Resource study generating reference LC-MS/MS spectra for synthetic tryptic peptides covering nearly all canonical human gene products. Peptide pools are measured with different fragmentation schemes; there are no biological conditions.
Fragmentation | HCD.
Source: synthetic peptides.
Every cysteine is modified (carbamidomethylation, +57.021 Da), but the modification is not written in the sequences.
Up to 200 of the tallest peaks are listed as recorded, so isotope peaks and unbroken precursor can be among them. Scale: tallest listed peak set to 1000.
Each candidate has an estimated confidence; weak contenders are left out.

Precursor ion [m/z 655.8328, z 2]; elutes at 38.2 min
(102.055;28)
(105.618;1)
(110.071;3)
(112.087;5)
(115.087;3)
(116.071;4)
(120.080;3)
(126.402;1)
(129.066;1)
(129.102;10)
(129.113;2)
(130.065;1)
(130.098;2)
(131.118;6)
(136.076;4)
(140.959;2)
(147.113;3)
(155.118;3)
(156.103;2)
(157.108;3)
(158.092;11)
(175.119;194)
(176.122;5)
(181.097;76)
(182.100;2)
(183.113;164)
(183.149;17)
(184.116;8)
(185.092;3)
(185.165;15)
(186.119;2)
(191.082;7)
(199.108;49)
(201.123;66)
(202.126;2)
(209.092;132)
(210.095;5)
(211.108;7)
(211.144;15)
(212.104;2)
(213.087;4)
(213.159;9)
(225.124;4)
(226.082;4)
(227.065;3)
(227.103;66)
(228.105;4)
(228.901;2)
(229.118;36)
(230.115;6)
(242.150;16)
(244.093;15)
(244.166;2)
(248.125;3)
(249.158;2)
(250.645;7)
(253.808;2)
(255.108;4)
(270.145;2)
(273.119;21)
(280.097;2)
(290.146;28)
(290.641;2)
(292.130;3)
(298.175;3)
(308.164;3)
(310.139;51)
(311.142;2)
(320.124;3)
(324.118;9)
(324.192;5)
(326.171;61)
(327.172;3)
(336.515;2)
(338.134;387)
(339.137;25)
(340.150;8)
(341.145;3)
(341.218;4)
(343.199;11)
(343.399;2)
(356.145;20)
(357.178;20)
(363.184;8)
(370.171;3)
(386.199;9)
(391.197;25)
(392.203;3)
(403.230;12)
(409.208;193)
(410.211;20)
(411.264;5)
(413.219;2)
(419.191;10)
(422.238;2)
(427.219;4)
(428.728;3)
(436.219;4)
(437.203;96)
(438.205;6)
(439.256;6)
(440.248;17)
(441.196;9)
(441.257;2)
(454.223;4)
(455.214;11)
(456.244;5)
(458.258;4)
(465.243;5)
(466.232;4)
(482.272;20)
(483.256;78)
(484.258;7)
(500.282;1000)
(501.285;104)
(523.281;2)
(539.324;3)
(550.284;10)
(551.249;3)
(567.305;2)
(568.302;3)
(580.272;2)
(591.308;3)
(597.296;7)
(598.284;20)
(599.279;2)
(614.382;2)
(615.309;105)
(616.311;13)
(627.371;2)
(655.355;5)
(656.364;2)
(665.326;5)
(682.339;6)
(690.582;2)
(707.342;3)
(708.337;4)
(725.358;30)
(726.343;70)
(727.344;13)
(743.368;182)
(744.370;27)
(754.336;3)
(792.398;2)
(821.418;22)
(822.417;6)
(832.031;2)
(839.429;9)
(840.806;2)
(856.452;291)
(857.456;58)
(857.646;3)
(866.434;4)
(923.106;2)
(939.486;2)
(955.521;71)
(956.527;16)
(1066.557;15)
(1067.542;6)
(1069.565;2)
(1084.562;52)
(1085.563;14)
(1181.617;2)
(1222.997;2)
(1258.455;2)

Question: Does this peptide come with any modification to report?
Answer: No, nothing to report.

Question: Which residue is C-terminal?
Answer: That is arginine (R).

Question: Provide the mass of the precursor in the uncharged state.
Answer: Multiplying (m/z − 1.00728) by 2 gives a neutral mass of 1309.651 Da.

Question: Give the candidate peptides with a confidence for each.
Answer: EPEVLQDPLDR - secure, 99%

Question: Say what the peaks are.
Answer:
y4 500.282
b3-H2O 338.134
y7 856.452
y1 175.119
y6 743.368
b2-H2O 209.092
y5 615.309
y4 13C 501.285
b4-H2O 437.203
y4-NH3 483.256
y8 955.521
y6-NH3 726.343
int. EV-CO 201.123
b2 227.103
int. PEV 326.171
y7 13C 857.456
y9 1084.562
a2 199.108
int. EV 229.118
y6-H2O 725.358
a1 102.055
y2 290.146
y6 13C 744.370
b3-H2O 13C 339.137
y2-NH3 273.119
int. LQD 357.178
b3 356.145
y4-H2O 482.272
y5-NH3 598.284
int. PL-CO 183.149
int. LQ 242.150
y8 13C 956.527
int. PL 211.144
y9-H2O 1066.557
int. VL-CO 185.165
int. QD 244.093
y9 13C 1085.563
y6-NH3 13C 727.344
y5 13C 616.311
y3 403.230
b4 455.214
y1-NH3 158.092
b5-H2O 550.284
int. VL 213.159
int. DPLD 441.196
y3-NH3 386.199
y7-NH3 839.429
y6-H2O²⁺ 363.184
y5-H2O 597.296
y4-NH3 13C 484.258
int. EV-H2O 211.108
int. PEVLQD 682.339
int. PEVL 439.256
b4-H2O 13C 438.205
y9-NH3 1067.542
b2-H2O 13C 210.095
y1 13C 176.122
immonium R-NH3 112.087
int. VLQD 456.244
int. DP 213.087
int. VLQ 341.218
a4 427.219
b2 13C 228.105
y7²⁺ 428.728
y10²⁺ 591.308
b5 568.302
int. DP-CO 185.092
int. PEV 13C 327.172
y1-H2O 157.108
int. QDP 341.145
immonium R 129.113
int. EV-CO 13C 202.126
y10 1181.617

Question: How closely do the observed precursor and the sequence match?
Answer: theoretical_mz=655.8330; error=-0.3 ppm.

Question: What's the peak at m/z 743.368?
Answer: It is y6 at m/z 743.368: the last 6 residues (QDPLDR), charge 1+.

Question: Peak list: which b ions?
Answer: b2, b3, b4 and b5.